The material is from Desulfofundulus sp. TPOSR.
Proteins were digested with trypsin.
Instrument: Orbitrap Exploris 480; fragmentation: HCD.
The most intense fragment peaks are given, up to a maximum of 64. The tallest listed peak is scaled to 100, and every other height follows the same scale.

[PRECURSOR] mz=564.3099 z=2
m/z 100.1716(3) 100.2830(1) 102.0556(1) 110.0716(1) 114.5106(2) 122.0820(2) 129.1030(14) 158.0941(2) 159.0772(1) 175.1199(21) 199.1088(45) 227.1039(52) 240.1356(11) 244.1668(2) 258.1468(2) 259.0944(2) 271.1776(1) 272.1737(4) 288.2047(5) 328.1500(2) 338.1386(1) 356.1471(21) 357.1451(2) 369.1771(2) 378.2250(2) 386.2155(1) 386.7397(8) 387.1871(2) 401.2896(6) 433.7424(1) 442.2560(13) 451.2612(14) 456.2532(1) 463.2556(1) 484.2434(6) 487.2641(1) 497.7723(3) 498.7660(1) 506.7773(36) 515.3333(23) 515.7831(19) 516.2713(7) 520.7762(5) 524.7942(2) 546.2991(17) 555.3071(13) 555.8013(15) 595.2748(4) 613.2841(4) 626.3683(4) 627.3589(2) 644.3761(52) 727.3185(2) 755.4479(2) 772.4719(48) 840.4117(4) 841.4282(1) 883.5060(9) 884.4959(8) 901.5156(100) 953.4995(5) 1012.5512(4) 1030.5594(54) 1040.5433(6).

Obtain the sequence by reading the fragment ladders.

The precursor ion (m/z 564.3099, charge 2+) has a neutral mass of 1126.605 Da.

y series, read from the C-terminus, beginning at water plus a proton (19.018):
y1 175.1199: +156.1021 = R
y2 288.2047: +113.0848 = L/I
y3 401.2896: +113.0849 = L/I
y4 515.3333: +114.0437 = N
y5 644.3761: +129.0428 = E
y6 772.4719: +128.0958 = K
y7 901.5156: +129.0437 = E
y8 1030.5594: +129.0438 = E
What remains between the final y ion and the whole peptide (MH+)? 97.05 = P

b series | from N-terminus | start H+ (1.007):
b2 227.1039: +226.0966 = a gap, perhaps E + P
b3 356.1471: +129.0432 = E
b4 484.2434: +128.0963 = K
b5 613.2841: +129.0407 = E
b7 840.4117: +227.1276 = a gap, perhaps A + R, or L/I + N, or Q + V
b8 953.4995: +113.0878 = L/I
Last b ion to whole peptide (MH+, less water): 156.10 = R

We match the spectrum to PEEKENLLR, calculated mass 1126.598 Da. These steps cannot tell L from I.

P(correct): 99%
Annotation: 102.0556: Imm-E, 158.0941: y1-NH3, 175.1199: y1, 199.1088: a2, 227.1039: b2, 240.1356: int. EK-H2O, 258.1468: int. EK, 259.0944: int. EE, 271.1776: y2-NH3, 288.2047: y2, 328.1500: a3, 338.1386: b3-H2O, 356.1471: b3, 369.1771: int. EEK-H2O, 378.2250: y6-NH3++, 386.7397: y6++, 387.1871: int. EEK, 401.2896: y3, 442.2560: y7-H2O++, 451.2612: y7++, 484.2434: b4, 506.7773: y8-H2O++, 515.3333: y4, 515.7831: y8++, 555.3071: p-H2O++, 555.8013: p-NH3++, 595.2748: b5-H2O, 613.2841: b5, 626.3683: y5-H2O, 644.3761: y5, 755.4479: y6-NH3, 772.4719: y6, 840.4117: b7, 883.5060: y7-H2O, 884.4959: y7-NH3, 901.5156: y7, 953.4995: b8, 1012.5512: y8-H2O, 1030.5594: y8